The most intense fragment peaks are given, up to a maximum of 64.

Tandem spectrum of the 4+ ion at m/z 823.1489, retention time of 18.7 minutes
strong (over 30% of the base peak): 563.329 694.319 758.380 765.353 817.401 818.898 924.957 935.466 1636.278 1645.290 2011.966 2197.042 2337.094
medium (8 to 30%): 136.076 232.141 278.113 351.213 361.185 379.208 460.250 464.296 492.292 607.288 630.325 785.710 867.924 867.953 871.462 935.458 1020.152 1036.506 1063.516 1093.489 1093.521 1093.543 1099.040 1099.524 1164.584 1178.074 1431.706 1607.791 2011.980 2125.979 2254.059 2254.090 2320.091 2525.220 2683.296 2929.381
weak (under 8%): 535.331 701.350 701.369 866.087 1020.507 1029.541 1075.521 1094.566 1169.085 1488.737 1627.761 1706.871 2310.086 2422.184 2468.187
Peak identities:
  232.141 y(2)
  361.185 y(3)
  460.250 y(4)
  607.288 y(5)
  694.319 y(6)
  765.353 y(7)
  935.458 y(9)
  1036.506 y(10)
  1093.521 y(11)
  1164.584 y(12)
  379.208 b(4)
  492.292 b(5)
  563.329 b(6)
  1431.706 b(14)
  1488.737 b(15)
  867.924 b(17) 2+
  924.957 b(18) 2+
  2011.966 b(19)
  2125.979 b(20)
  1063.516 b(20) 2+
  2197.042 b(21)
  1099.040 b(21) 2+
  2254.059 b(22)
  1178.074 b(23) 2+
  785.710 b(23) 3+
  2468.187 b(24)
  2525.220 b(25)
  866.087 b(26) 3+
  2683.296 b(27)
  2929.381 b(29)
  1020.152 b(30) 3+
  630.325 y(6)-CH4SO
  701.350 y(7)-CH4SO
  758.380 y(8)-CH4SO
  871.462 y(9)-CH4SO
  1029.541 y(11)-CH4SO
  1075.521 y(11)-H2O
  2337.094 b(23)-H2O
  351.213 a(4)
  464.296 a(5)
  535.331 a(6)
  818.898 p-NH3 4+
  1645.290 p 2+
  278.113 internal NY
  136.076 imm(Y)
  1099.524 b(21) 2+ isotope
Shortlist:
  LGAHLAPGTTVM(ox)HEGFVNYNAGTLGASM(ox)VEGR | 0.98
Modifications: oxidation on M12 and oxidation on M28
Mass error: +0.3 ppm
Backbone bonds with an ion: 19 of 31
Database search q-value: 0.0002

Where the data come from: Sample details: organism: Mycobacterium bovis BCG; medium: Sauton medium; extract: SDS-PAGE gel band, in-gel trypsin digest. The protease here was trypsin. Which instrument? TripleTOF 5600.